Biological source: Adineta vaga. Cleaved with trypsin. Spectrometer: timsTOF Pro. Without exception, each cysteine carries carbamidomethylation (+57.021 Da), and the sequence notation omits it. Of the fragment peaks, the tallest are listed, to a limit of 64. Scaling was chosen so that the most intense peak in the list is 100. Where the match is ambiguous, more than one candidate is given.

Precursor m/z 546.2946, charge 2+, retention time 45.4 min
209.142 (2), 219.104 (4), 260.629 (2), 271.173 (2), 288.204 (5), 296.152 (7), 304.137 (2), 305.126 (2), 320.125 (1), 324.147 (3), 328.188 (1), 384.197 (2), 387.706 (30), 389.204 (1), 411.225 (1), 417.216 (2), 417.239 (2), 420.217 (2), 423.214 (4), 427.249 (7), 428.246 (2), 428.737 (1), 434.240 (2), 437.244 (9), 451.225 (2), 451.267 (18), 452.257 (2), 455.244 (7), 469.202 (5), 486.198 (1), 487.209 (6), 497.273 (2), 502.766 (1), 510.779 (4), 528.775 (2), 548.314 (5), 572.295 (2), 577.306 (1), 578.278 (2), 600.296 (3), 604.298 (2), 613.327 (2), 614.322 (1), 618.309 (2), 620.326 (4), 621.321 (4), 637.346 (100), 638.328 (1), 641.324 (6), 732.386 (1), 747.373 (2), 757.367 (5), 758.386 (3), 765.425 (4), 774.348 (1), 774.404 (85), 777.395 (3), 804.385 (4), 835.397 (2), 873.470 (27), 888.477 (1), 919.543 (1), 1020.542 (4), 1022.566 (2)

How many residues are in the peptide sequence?
Peptide length = 8 residues.

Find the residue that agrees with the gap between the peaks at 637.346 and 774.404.
A residue mass of 137.059, that of histidine (H), matches the observed gap of 137.058.

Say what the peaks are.
y_2-NH3 271.173
y_2 288.204
internal HW-CO 296.152
internal HW 324.147
y_5++ 387.706
internal VHW 423.214
a_4 427.249
y_3-NH3 434.240
y_6++ 437.244
y_3 451.267
b_4 455.244
internal HWY 487.209
y_7++ 510.779
internal HWYL 600.296
a_5 613.327
y_4-NH3 620.326
y_4 637.346
b_5 641.324
y_5-NH3 757.367
y_5 774.404
b_6 804.385
y_6 873.470
y_7 1020.542

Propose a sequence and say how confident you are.
AFVHWYLR
Certainty: 99%

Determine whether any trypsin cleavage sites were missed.
No.